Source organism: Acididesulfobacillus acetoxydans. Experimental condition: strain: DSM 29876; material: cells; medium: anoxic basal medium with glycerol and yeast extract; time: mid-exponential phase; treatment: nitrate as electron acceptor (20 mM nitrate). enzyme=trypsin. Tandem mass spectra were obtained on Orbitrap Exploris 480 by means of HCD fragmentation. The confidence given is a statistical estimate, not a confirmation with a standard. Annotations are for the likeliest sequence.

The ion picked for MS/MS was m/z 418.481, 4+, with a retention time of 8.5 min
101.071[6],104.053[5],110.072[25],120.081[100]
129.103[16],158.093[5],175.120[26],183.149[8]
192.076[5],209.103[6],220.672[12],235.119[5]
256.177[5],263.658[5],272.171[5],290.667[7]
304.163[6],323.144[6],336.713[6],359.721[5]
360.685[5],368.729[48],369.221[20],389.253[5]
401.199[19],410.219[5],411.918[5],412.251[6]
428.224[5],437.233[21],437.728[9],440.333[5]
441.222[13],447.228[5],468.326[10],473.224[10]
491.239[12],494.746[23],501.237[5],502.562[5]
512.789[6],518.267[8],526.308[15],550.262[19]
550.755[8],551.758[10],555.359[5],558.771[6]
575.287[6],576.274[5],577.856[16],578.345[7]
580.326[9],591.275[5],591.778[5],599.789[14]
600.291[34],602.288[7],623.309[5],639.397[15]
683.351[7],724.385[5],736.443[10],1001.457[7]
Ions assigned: 101.071 -> imm Q, 158.093 -> y1-NH3, 175.120 -> y1, 256.177 -> b2, 428.224 -> y7-H2O^2, 437.233 -> y7^2, 440.333 -> a4, 468.326 -> b4, 494.746 -> y8^2, 550.262 -> y9-NH3^2, 555.359 -> b5, 558.771 -> y9^2, 602.288 -> y10^2
Plausible peptides:
* VRLVSQDEREQGVR, 0.90
Modifications: none; Formula: C68H119N25O24; Intensity explained: 19%; Bond coverage: 6 of 13; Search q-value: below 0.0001; Order not shown by the fragments: V1-R2, L3-V4, E8-V13
Apparently also in the isolation window: VPLHTLR/2 at m/z 418.26, with 389.253 -> y3, 526.308 -> y4, 639.397 -> y5, 736.443 -> y6